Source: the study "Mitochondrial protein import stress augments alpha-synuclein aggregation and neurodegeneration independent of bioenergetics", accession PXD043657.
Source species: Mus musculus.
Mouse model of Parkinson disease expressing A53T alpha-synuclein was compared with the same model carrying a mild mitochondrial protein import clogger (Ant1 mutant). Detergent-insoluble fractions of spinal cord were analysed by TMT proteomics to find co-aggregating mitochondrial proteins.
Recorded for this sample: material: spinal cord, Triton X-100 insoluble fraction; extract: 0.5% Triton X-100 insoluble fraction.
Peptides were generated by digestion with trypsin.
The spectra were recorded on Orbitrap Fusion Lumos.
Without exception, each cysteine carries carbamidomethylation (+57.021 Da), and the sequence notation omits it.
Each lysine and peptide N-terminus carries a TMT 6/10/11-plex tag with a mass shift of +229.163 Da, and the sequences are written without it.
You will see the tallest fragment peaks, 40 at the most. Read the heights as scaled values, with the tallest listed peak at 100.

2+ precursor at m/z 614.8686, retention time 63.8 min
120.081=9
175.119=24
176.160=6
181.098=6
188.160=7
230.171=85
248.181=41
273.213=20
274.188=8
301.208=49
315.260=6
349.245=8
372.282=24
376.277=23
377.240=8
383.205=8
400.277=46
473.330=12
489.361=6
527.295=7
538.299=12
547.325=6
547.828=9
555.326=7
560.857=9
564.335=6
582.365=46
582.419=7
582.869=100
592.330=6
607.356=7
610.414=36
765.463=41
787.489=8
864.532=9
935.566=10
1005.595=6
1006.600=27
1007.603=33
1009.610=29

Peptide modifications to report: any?
Yes, specifically oxidation on M6.

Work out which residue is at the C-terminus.
Arginine (R).

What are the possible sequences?
AVPLPM(ox)TVR
How sure: very strong
Also possible: -

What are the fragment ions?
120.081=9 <unknown>
175.119=24 <y1>
176.160=6 <unknown>
181.098=6 <unknown>
188.160=7 <unknown>
230.171=85 <cleaved tag>
248.181=41 <unknown>
273.213=20 <a1>
274.188=8 <y2>
301.208=49 <b1>
315.260=6 <unknown>
349.245=8 <unknown>
372.282=24 <a2>
376.277=23 <unknown>
377.240=8 <unknown>
383.205=8 <unknown>
400.277=46 <b2>
473.330=12 <unknown>
489.361=6 <unknown>
527.295=7 <unknown>
538.299=12 <unknown>
547.325=6 <unknown>
547.828=9 <unknown>
555.326=7 <y5-CH4SO>
560.857=9 <unknown>
564.335=6 <unknown>
582.365=46 <unknown>
582.419=7 <a4>
582.869=100 <prec-CH4SO 2+>
592.330=6 <unknown>
607.356=7 <unknown>
610.414=36 <b4>
765.463=41 <y7-CH4SO>
787.489=8 <unknown>
864.532=9 <y8-CH4SO>
935.566=10 <unknown>
1005.595=6 <unknown>
1006.600=27 <unknown>
1007.603=33 <unknown>
1009.610=29 <unknown>

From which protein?
Phytanoyl-CoA hydroxylase-interacting protein (Phyhip, Q8K0S0), residues 65 to 73; number of other genes with the same peptide: 1.

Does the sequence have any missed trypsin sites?
There are none.

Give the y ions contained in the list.
y1 and y2.